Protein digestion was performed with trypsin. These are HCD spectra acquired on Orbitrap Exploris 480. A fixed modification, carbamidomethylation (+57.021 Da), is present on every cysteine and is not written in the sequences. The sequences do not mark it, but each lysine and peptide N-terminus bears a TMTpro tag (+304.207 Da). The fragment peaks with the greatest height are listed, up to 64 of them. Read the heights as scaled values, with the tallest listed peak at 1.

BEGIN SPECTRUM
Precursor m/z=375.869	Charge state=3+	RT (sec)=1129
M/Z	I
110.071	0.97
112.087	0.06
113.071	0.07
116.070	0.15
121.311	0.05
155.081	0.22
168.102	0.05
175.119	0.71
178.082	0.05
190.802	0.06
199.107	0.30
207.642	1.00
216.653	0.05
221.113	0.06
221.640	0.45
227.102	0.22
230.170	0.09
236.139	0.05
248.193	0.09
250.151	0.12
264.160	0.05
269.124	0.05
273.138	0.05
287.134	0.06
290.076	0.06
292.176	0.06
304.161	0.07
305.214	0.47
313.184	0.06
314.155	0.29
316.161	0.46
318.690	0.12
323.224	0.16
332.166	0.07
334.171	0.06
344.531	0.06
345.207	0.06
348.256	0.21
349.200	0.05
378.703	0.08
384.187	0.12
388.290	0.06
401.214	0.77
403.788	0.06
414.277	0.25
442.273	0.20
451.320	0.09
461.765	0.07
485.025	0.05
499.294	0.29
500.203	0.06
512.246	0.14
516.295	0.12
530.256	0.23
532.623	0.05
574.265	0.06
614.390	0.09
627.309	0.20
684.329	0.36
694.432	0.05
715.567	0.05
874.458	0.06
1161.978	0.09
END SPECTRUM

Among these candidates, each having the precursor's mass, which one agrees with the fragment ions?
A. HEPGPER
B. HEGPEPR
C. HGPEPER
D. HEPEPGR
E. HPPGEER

Candidate C, HGPEPER. A count of matched b and y ions gives 6 for A, 5 for B, 11 for C, 4 for D and 6 for E.

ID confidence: 99%
Identified fragments:
m/z 110.071: imm. H
m/z 401.214: y3
m/z 175.119: y1
m/z 305.214: intact tag
m/z 221.640: b1^2+
m/z 684.329: y6
m/z 199.107: int(PE-28)
m/z 314.155: y5^2+
m/z 499.294: b2
m/z 414.277: a1
m/z 530.256: y4
m/z 155.081: int(GP)
m/z 227.102: int(PE)
m/z 627.309: y5
m/z 442.273: b1
m/z 512.246: y4-18
m/z 384.187: y3-17
m/z 250.151: b2^2+
m/z 304.161: y2
m/z 112.087: imm. R-17
m/z 287.134: y2-17